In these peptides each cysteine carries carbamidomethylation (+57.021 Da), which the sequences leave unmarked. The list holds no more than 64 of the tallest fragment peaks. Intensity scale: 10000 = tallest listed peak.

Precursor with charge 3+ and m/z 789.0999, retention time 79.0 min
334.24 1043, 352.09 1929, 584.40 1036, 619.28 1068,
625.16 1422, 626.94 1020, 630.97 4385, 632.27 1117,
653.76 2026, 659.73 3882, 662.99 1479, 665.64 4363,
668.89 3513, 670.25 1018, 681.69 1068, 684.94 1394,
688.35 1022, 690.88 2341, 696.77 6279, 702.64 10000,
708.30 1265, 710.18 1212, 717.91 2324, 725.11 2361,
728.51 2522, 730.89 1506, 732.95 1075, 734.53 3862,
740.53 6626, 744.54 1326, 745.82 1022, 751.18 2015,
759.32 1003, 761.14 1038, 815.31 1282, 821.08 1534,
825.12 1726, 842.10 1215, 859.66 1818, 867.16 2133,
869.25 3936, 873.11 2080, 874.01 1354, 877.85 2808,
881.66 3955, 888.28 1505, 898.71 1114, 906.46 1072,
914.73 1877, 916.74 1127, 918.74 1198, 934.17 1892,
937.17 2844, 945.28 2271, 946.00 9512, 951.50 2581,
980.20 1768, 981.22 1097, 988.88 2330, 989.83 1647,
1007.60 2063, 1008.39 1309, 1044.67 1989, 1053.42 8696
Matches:
  DVHLSKAALEKARQTLQSQLE	confident, 99%
Mods: none | Theoretical neutral mass: 2364.2761 Da | Mass error: +0.7 ppm | Matched intensity: 36% | Cleavages seen: 8 of 20 | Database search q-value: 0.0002 | Source protein: Putative nucleosome assembly protein C2D10.11C (SPBC2D10.11c, P78920) | Location: 27-47
Marked peaks:
334.24 1043 <b3-H2O>, 352.09 1929 <b3>, 584.40 1036 <?>, 619.28 1068 <?>,
625.16 1422 <?>, 626.94 1020 <?>, 630.97 4385 <b17^3>, 632.27 1117 <b12^2>,
653.76 2026 <?>, 659.73 3882 <b18^3>, 662.99 1479 <?>, 665.64 4363 <?>,
668.89 3513 <?>, 670.25 1018 <?>, 681.69 1068 <?>, 684.94 1394 <?>,
688.35 1022 <?>, 690.88 2341 <?>, 696.77 6279 <?>, 702.64 10000 <b19^3>,
708.30 1265 <?>, 710.18 1212 <?>, 717.91 2324 <?>, 725.11 2361 <?>,
728.51 2522 <?>, 730.89 1506 <?>, 732.95 1075 <?>, 734.53 3862 <?>,
740.53 6626 <b20^3>, 744.54 1326 <?>, 745.82 1022 <?>, 751.18 2015 <?>,
759.32 1003 <?>, 761.14 1038 <?>, 815.31 1282 <?>, 821.08 1534 <?>,
825.12 1726 <b15^2>, 842.10 1215 <?>, 859.66 1818 <?>, 867.16 2133 <?>,
869.25 3936 <?>, 873.11 2080 <?>, 874.01 1354 <?>, 877.85 2808 <?>,
881.66 3955 <b16^2>, 888.28 1505 <?>, 898.71 1114 <?>, 906.46 1072 <?>,
914.73 1877 <?>, 916.74 1127 <?>, 918.74 1198 <?>, 934.17 1892 <?>,
937.17 2844 <?>, 945.28 2271 <?>, 946.00 9512 <b17^2>, 951.50 2581 <?>,
980.20 1768 <?>, 981.22 1097 <?>, 988.88 2330 <?>, 989.83 1647 <?>,
1007.60 2063 <y18^2>, 1008.39 1309 <?>, 1044.67 1989 <?>, 1053.42 8696 <b19^2>

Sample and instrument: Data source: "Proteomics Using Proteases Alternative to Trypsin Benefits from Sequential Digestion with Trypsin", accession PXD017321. Derived from Schizosaccharomyces pombe OY26. Recorded for this sample: strain: oy26; material: whole cell lysate; extract: in-gel digest with AspN. The enzyme used for digestion was Asp-N. For these measurements the instrument was LTQ Orbitrap Elite and fragmentation was done by CID. Fragment tolerance: 0.5 m/z.